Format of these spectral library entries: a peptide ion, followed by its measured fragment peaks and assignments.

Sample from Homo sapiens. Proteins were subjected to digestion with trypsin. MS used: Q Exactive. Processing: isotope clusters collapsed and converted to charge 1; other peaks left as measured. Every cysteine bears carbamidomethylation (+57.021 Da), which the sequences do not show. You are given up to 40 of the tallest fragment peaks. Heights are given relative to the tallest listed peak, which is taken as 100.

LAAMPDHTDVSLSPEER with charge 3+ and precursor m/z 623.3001
120.082; 20
129.103; 23
130.087; 10
136.077; 11
147.114; 21
157.135; 32 (a2)
173.130; 100
175.120; 24 (y1)
178.055; 8
183.115; 10
185.130; 37 (b2)
187.145; 12
201.125; 44
213.088; 13
227.105; 15
229.121; 9
233.167; 9
248.162; 10
256.168; 15 (b3)
261.161; 16
304.164; 15 (y2)
326.173; 16
330.169; 14
357.253; 8
511.304; 22
530.261; 18 (y4)
566.224; 12 (internal PDHTD)
573.329; 53
596.373; 18
617.295; 19 (y5)
816.461; 12
817.412; 28 (y7)
820.514; 28
916.479; 17 (y8)
917.550; 9
917.564; 37
1031.510; 25 (y9)
1043.570; 14
1132.557; 29 (y10)
1251.608; 9 (b12)
Assignment confidence: confident